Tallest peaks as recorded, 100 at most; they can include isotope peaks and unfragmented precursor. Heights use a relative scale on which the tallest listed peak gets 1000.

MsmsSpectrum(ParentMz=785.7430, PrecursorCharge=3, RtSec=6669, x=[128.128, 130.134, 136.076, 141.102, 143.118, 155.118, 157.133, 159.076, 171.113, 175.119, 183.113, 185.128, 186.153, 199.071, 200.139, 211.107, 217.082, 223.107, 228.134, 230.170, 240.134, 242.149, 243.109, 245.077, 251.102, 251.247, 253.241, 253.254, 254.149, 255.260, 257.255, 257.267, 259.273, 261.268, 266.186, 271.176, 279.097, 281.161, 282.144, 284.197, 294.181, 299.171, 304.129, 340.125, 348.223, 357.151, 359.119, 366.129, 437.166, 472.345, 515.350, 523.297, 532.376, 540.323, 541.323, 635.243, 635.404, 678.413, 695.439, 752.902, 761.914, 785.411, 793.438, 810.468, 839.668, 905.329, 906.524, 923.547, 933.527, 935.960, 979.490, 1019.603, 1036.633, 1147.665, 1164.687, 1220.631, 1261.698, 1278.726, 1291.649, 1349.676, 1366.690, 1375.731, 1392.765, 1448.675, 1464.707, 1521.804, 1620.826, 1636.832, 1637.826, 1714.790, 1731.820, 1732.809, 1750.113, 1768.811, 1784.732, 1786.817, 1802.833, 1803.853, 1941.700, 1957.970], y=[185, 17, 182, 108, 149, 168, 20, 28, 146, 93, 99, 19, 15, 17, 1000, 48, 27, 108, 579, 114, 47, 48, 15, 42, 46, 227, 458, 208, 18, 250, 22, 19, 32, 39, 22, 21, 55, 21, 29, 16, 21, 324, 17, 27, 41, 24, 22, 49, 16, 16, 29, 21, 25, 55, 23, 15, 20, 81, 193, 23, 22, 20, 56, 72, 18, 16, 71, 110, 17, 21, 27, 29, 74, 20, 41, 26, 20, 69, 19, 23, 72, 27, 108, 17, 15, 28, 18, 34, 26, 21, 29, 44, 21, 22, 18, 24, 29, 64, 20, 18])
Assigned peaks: y1+ at 175.12 | y2+ at 532.38 | y3+ at 695.44 | y3++ at 348.22 | y4+ at 810.47 | y5+ at 923.55 | y6+ at 1036.63 | y7+ at 1164.69 | y8+ at 1278.73 | y9+ at 1392.77 | y10+ at 1521.80 | y11+ at 1636.83 | y14+ at 1957.97 | y14++ at 979.49 | b2+ at 228.13 | b3+ at 299.17 | y2-NH3+ at 515.35 | y3-NH3+ at 678.41 | y4-NH3+ at 793.44 | y5-NH3+ at 906.52 | y6-NH3+ at 1019.60 | y7-NH3+ at 1147.67 | y8-NH3+ at 1261.70 | y9-NH3+ at 1375.73 | y10-NH3++ at 752.90 | b2-NH3+ at 211.11 | b3-H2O+ at 281.16 | b3-NH3+ at 282.14 | a2+ at 200.14 | a3+ at 271.18 | internal AV-CO at 143.12 | internal IA-CO at 157.13 | internal AS at 159.08 | internal AV at 171.11 | internal IA at 185.13 | internal DE-CO at 217.08 | internal SY-CO at 223.11 | internal QI at 242.15 | internal NQ at 243.11 | internal DE at 245.08 | internal SY at 251.10 | internal YD at 279.10 | internal IAV at 284.20 | internal NNQ at 357.15 | internal DEN at 359.12 | internal SYD at 366.13 | internal ASYD at 437.17 | immonium Y at 136.08 | cleaved tag at 230.17 | reporter ion at 128.13 | reporter ion at 130.13 | y11+ iso1 at 1637.83
Best match: NIAVASYDENNQILDYK(tmt)R
How sure: almost certain
Modified residues: a TMT 6/10/11-plex tag on K17
Elemental formula: C100[13C]4H164N27[15N]O34
Monoisotopic mass: 2354.2069 Da
Precursor mass error: +0.1 ppm
Intensity explained: 65%
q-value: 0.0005
Protein: Hemicentin (MGAL_10B080493, A0A8B6D6P0)
Residues: 1917-1934
Organism: Mytilus galloprovincialis
Precursor neutral mass: 2354.207 Da

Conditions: Sample species: Mytilus galloprovincialis. Recorded for this sample: material: oocytes; multiplexed conditions: seawater control, DMSO 1.5 M, ethylene glycol 1.5 M, each cryoprotectant with flash freezing or monitored slow freezing; fraction: 3. Enzyme used for proteolysis: trypsin. The spectra were recorded on LTQ Orbitrap Elite.